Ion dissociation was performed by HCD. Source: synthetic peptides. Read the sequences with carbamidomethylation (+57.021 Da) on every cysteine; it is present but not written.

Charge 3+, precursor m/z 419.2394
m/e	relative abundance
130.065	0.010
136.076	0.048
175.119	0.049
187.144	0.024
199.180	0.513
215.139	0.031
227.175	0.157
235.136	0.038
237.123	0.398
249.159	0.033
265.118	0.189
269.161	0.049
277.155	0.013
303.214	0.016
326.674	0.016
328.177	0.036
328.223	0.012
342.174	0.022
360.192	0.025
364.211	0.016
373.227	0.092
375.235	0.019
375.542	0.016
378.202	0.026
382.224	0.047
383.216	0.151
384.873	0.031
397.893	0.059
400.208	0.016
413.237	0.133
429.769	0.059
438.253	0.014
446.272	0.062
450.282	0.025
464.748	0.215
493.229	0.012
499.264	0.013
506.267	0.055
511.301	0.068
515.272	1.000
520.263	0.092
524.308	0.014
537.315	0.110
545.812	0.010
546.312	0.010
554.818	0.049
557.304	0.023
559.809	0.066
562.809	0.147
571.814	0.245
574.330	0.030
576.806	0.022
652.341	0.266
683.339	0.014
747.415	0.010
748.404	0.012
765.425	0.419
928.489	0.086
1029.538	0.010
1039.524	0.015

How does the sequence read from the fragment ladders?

For the precursor at m/z 419.2394 in charge state 3+, the neutral mass is 1254.696 Da.

y series, C-terminal residue first, counted from water plus a proton (19.018):
y1 175.119: +156.101 = R
y2 303.214: +128.095 = K
y3 450.282: +147.068 = F
y4 537.315: +87.033 = S
y5 652.341: +115.026 = D
y6 765.425: +113.084 = L/I
y7 928.489: +163.064 = Y
y8 1029.538: +101.049 = T
Whole peptide (MH+) minus the last y ion: 226.17 = perhaps L/I + L/I

Start at 1.007 (a proton) and follow the b series from the N-terminus:
b2 227.175: +226.168 = perhaps L/I + L/I
b3 328.223: +101.048 = T

These steps get as far as <gap 226.168>TYLDSFKR, leaving the gaps open. Mass does not tell L from I, so L stands for either.

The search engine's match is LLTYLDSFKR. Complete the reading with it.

- LL: calculated 226.168, observed 226.168
Peptide mass: 1254.697 Da (calculated).

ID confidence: high, 99%
Identified fragments:
- 515.27: y8 2+
- 199.18: a2
- 765.43: y6
- 237.12: internal TY-CO
- 652.34: y5
- 571.81: y9 2+
- 464.75: y7 2+
- 265.12: internal TY
- 227.18: b2
- 383.22: y6 2+
- 562.81: y9-H2O 2+
- 413.24: p-H2O 3+
- 537.32: y4
- 928.49: y7
- 506.27: y8-H2O 2+
- 269.16: y4 2+
- 175.12: y1
- 136.08: imm. Y
- 249.16: internal YL-CO
- 215.14: internal LT
- 378.20: internal LTY
- 360.19: internal LTY-H2O
- 450.28: y3
- 187.14: internal LT-CO
- 326.67: y5 2+
- 303.21: y2
- 277.16: internal YL
- 493.23: internal TYLD
- 328.22: b3
- 748.40: y6-NH3
- 747.42: y6-H2O
- 1029.54: y8